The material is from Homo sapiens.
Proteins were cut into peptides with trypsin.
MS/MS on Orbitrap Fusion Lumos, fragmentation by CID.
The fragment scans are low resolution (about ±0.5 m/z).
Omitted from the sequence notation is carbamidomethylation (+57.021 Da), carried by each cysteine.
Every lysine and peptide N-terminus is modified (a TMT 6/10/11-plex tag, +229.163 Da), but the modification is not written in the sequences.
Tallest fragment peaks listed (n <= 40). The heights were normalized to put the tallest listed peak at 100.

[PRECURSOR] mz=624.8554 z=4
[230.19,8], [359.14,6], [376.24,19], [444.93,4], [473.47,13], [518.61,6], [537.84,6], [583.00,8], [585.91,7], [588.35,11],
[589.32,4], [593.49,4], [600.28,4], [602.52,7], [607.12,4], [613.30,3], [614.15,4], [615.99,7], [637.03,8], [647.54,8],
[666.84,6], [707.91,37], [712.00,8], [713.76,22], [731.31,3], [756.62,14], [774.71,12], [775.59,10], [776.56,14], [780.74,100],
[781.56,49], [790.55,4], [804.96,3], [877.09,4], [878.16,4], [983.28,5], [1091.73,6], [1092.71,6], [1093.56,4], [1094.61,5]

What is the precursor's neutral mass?
Neutral mass = 4 × (m/z − 1.00728) = 2495.392 Da.

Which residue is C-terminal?
K, that is, lysine.

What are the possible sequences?
* EATKFEEEEKPDK, probability 99%

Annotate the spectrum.
376.24,y1
588.35,y3
473.47,y4²⁺
537.84,y5²⁺
602.52,y6²⁺
666.84,y7²⁺
731.31,y8²⁺
804.96,y9²⁺
713.76,y12³⁺
359.14,b1
583.00,b6²⁺
647.54,b7²⁺
712.00,b8²⁺
776.56,b9²⁺
637.03,b10³⁺
707.91,b12³⁺
589.32,y3 isotope

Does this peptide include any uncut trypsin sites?
1, located after K4.

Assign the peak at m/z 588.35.
m/z 588.35 is labelled y3, which refers to the last 3 residues (PDK), charge 1+.